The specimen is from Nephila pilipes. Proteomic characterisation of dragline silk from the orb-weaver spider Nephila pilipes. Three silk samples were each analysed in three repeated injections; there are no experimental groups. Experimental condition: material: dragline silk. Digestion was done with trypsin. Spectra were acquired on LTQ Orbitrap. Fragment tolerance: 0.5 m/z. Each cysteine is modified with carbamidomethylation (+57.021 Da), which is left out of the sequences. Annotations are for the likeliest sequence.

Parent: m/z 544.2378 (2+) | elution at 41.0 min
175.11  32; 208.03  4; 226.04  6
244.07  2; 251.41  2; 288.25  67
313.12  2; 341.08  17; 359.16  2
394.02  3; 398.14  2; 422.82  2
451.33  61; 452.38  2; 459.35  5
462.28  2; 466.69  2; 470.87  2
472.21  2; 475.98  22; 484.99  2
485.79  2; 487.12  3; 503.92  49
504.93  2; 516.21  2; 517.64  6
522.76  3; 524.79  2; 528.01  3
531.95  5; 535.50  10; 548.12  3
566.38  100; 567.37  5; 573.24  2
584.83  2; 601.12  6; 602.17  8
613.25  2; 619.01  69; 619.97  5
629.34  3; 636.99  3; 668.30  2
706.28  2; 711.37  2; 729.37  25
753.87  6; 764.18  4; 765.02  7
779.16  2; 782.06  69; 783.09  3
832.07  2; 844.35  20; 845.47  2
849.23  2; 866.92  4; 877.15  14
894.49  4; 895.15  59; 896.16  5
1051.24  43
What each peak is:
y1 175.11
b2-H2O 226.04
y2 288.25
b3-H2O 341.08
b3 359.16
y6++ 422.82
y3 451.33
y3 M+1 452.38
parent-H2O++ 535.50
y4 566.38
y4 M+1 567.37
y5-H2O 711.37
y5 729.37
y6 844.35
y6 M+1 845.47
Candidate peptides:
  ENDYDYIR 99%
Formula: C47H66N12O18; Theoretical neutral mass: 1086.4618 Da; Matched intensity: 44%; Bond coverage: 6 of 7; Protein match: acetylcholinesterase (NPIL_188781, A0A8X6QJN8); Observed mass: 1086.461 Da; Specificity: one end was not made by the enzyme; Order not fixed by the main ion series: E1-N2